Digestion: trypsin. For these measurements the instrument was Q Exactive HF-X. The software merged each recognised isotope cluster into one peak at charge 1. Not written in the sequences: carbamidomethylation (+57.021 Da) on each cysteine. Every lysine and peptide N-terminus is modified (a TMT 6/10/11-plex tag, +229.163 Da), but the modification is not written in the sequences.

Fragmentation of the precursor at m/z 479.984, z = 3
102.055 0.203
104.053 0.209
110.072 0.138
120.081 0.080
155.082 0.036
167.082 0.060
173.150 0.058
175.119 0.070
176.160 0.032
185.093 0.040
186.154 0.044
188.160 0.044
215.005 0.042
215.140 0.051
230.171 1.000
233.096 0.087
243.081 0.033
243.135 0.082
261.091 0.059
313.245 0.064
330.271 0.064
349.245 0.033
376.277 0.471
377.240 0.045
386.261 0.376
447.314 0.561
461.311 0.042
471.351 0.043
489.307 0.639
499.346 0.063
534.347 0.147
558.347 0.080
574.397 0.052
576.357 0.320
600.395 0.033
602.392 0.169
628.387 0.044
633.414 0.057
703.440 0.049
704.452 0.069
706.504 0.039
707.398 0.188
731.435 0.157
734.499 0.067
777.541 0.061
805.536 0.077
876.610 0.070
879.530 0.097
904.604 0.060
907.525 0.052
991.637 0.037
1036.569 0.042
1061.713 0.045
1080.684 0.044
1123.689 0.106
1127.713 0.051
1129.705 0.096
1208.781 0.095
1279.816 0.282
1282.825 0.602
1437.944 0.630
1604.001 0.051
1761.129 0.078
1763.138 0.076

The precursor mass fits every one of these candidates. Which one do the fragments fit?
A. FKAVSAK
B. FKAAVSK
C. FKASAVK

Answer: A

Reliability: 99%
Ions assigned:
mz,ion
376.277,y(1)
447.314,y(2)
534.347,y(3)
633.414,y(4)
704.452,y(5)
1061.713,y(6)
377.240,b(1)
734.499,b(2)
805.536,b(3)
904.604,b(4)
991.637,b(5)
349.245,a(1)
706.504,a(2)
777.541,a(3)
876.610,a(4)
1437.944,parent
120.081,Imm-F
230.171,cleaved tag